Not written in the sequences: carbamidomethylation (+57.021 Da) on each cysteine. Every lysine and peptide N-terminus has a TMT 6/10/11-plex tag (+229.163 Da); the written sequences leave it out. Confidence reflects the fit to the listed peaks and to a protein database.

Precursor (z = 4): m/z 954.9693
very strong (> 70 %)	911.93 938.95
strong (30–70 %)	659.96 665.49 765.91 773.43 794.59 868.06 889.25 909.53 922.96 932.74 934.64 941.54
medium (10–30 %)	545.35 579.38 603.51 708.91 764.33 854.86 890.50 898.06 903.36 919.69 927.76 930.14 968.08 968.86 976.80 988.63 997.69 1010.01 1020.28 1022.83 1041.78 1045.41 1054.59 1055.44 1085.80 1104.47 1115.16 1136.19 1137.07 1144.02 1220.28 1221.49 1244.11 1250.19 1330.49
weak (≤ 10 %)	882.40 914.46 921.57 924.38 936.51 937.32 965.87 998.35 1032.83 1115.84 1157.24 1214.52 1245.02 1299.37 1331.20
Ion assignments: y5+ (988.63) | y6+ (1045.41) | y8++ (659.96) | y10++ (765.91) | y11++ (794.59) | y12++ (868.06) | y13++ (941.54) | y14++ (998.35) | y20++ (1330.49) | y22+++ (976.80) | b3+ (545.35) | b6+ (889.25) | b7+ (1020.28) | b8+ (1157.24) | b8++ (579.38) | b9+ (1214.52) | b11++ (708.91) | b12++ (773.43) | b13++ (854.86) | b14++ (911.93) | b16++ (1041.78) | b17++ (1115.84) | b18++ (1144.02) | b20++ (1250.19) | b16-H2O++ (1032.83) | b10++ or y14+++ (665.49)
Top hit: SLDQTDMHGDSEYNIM(ox)FGPDICGPGTKK
ID confidence: almost certain, 99%
Could also be: nothing close
Modified residues: oxidation on M16
Calculated monoisotopic mass: 3815.8413 Da
Explained intensity: 51%
Bond coverage: 16 of 27
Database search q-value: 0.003
Source protein: Calreticulin (CALR, P27797)
Precursor neutral mass: 3815.848 Da
Peptide ends: one end was not made by the enzyme

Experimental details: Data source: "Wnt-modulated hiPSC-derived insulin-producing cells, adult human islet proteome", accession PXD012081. Species sampled: Homo sapiens. The proteins were cleaved with trypsin. Fragmentation by CID; spectra measured on Orbitrap Fusion. MS2 resolution: low (0.5 m/z tolerance).